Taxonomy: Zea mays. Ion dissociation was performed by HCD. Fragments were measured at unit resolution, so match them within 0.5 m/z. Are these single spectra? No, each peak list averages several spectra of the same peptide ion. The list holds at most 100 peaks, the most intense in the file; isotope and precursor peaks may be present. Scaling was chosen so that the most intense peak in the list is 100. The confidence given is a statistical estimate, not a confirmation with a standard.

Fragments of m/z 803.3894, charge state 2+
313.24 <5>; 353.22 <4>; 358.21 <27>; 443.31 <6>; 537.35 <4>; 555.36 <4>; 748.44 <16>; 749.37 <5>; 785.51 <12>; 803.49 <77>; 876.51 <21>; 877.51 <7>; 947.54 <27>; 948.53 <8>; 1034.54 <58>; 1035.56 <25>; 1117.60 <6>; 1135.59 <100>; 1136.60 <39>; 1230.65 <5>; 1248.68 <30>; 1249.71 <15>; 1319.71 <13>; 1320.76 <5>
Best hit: TANALTSAQEESDLR
ID confidence: very strong
Elemental formula: C64H108N20O28
Theoretical neutral mass: 1604.7642 Da
Intensity explained: 80%
Order not fixed by the main ion series: T1-N3, E10-R15
Assigned peaks: 358.21 -> b4, 443.31 -> a5, 555.36 -> b6-NH3, 748.44 -> y6, 749.37 -> y6+i, 876.51 -> y7, 877.51 -> y7+i, 947.54 -> y8, 948.53 -> y8+i, 1034.54 -> y9, 1035.56 -> y9+i, 1117.60 -> y10-H2O, 1135.59 -> y10, 1136.60 -> y10+i, 1230.65 -> y11-H2O, 1248.68 -> y11, 1249.71 -> y11+i, 1319.71 -> y12, 1320.76 -> y12+i